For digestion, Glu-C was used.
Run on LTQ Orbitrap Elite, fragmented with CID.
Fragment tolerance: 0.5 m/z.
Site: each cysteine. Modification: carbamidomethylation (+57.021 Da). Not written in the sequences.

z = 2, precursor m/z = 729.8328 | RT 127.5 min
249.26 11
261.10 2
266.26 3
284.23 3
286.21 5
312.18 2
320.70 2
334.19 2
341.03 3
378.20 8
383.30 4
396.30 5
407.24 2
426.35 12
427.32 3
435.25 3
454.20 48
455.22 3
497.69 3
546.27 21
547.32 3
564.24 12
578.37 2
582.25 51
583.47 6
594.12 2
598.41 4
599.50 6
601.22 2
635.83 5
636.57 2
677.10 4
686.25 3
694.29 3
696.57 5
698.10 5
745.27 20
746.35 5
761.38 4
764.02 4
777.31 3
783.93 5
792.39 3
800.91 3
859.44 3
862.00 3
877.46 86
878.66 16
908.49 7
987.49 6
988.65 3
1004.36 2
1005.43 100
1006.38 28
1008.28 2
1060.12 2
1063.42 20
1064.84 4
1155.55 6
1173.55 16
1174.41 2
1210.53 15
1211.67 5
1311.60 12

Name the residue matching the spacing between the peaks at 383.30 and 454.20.
Gap 70.90: alanine (A), residue mass 71.04.

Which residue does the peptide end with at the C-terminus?
Glutamate (E)

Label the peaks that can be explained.
1005.43 -> y7; 877.46 -> b8; 582.25 -> y4; 454.20 -> b5; 1006.38 -> y7 M+1; 1063.42 -> b9; 745.27 -> y5; 878.66 -> b8 M+1; 1173.55 -> y9; 1210.53 -> b10; 1311.60 -> b11; 564.24 -> y4-H2O; 426.35 -> a5; 249.26 -> y2; 378.20 -> y3-H2O; 908.49 -> y6; 1155.55 -> y9-H2O; 987.49 -> y7-H2O; 746.35 -> y5 M+1; 396.30 -> y3; 1211.67 -> b10 M+1; 286.21 -> b3; 383.30 -> b4; 859.44 -> b8-H2O; 455.22 -> b5 M+1; 988.65 -> y7-H2O M+1; 1174.41 -> y9 M+1

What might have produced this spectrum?
GIDPAPYYWFTE (confidence 99%)

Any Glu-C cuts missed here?
Missed sites: 0.

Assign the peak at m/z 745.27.
What appears at m/z 745.27 is y5, namely the last 5 residues (YWFTE), charge 1+.

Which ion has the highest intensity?
The identity of the m/z 1005.43 peak is y7: the last 7 residues (PYYWFTE), charge 1+.

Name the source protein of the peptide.
Probable asparagine--tRNA ligase, cytoplasmic (nrs1, O94567), residues 513 to 524.